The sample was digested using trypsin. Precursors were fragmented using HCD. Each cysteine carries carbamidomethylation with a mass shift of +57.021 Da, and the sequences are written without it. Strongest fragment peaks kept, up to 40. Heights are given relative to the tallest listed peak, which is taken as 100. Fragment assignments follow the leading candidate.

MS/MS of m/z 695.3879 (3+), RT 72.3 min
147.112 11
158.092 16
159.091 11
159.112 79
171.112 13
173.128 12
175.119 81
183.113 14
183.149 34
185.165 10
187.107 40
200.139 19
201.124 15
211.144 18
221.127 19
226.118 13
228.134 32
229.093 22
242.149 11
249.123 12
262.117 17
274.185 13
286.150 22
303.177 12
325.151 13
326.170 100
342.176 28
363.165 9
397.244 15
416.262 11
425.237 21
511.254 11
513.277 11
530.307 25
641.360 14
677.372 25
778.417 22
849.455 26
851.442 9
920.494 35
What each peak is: {"y(1) +R": 175.119, "y(2) +Q": 303.177, "y(3) +L": 416.262, "y(4) +N": 530.307, "y(5) +F": 677.372, "y(6) +T": 778.417, "y(7) +A": 849.455, "y(7)++": 425.237, "y(8) +A": 920.494, "b(2) +SV": 187.107, "b(6)": 641.360, "y(1)-NH3": 158.092, "y(2)-NH3": 286.150, "y(4)-NH3": 513.277, "b(5)-NH3": 511.254, "a(2)": 159.112, "int(VA)": 171.112, "int(LP-CO)": 183.149, "int(IN-CO)": 200.139, "int(LP)": 211.144, "int(TF-CO)": 221.127, "int(IN)": 228.134, "int(NN)": 229.093, "int(LQ)": 242.149, "int(TF)": 249.123, "int(FN)": 262.117, "int(PLD)": 326.170, "int(INN)": 342.176, "int(TFN)": 363.165}
Interpretation: SVINNLPLDVVAATFNLQR (prob. 99%)
Modified residues: none
Precursor error: -0.3 ppm
Explained intensity: 85%
Cleavages seen: 10 of 18
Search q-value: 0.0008
Measured neutral mass: 2083.142 Da
Order not fixed by the main ion series: S1-V2, I3-L6, P7-V11